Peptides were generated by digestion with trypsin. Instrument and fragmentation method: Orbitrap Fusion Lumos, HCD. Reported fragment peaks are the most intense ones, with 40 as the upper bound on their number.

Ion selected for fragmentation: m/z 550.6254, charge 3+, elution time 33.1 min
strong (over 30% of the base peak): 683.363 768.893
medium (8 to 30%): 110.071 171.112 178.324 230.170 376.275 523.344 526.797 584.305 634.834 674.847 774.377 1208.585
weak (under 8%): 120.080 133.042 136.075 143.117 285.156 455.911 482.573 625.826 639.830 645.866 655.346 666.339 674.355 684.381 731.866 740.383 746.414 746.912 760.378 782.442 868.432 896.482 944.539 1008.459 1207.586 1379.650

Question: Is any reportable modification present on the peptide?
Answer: Yes, the peptide is modified: carbamidomethylation on C10 and a TMT 6/10/11-plex tag on K12.

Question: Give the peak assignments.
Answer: 120.08: F immonium; 133.04: C(cam) immonium; 143.12: a2; 171.11: b2; 230.17: whole tag; 285.16: b3; 376.28: y1; 455.91: y9^3; 523.34: y2; 526.80: y6^2; 584.31: y7^2; 625.83: y8-18^2; 634.83: y8^2; 674.36: y9-18^2; 674.85: y9-17^2; 731.87: y10-17^2; 740.38: y10^2; 760.38: y11-17^2; 768.89: y11^2; 782.44: y4; 868.43: b8; 896.48: y5

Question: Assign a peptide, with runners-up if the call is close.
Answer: LGNPTDRNVC(cam)FK(tmt)
Assignment confidence: secure
Not ruled out: none close